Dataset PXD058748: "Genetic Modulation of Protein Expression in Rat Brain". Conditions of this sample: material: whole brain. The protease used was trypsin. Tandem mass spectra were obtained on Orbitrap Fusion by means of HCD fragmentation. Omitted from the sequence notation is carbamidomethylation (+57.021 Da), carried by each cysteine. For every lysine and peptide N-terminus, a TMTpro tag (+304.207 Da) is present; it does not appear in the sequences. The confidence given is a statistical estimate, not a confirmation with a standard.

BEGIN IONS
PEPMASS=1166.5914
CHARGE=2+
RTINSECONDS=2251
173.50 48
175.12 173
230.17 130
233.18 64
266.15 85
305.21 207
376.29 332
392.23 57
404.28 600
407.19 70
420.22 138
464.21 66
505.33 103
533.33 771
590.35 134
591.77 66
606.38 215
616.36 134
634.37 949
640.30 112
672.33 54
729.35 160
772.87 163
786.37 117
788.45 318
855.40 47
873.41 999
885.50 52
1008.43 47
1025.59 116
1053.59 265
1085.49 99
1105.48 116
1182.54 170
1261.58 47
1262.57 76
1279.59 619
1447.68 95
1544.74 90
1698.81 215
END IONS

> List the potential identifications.
VETPGPPAPPPDSGPPASSDR
Assignment confidence: secure

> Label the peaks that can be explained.
873.41 → y9
634.37 → b3
533.33 → b2
1279.59 → y13
404.28 → b1
376.29 → a1
788.45 → b5
1053.59 → b8
1698.81 → y18
606.38 → a3
305.21 → intact tag
175.12 → y1
1182.54 → y12
772.87 → y16^2
729.35 → y7
420.22 → int PGPPA
616.36 → b3-18
786.37 → y8
1025.59 → a8
640.30 → y13^2
505.33 → a2
1085.49 → y11
1447.68 → y15
1544.74 → y16
266.15 → int PPA
1262.57 → y13-17
407.19 → int PPPD
591.77 → y12^2
464.21 → y4
885.50 → b6
855.40 → y9-18
1261.58 → y13-18

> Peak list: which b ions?
b1, b2, b3, b5, b6 and b8.

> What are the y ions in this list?
y1, y4, y7, y8, y9, y11, y12, y13, y15, y16 and y18.

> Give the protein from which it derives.
Src homology 2 domain containing F (Shf, F1M4K0), residues 142 to 162.

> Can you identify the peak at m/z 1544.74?
The ion observed at m/z 1544.74 is y16. It represents the last 16 residues (PPAPPPDSGPPASSDR), charge 1+.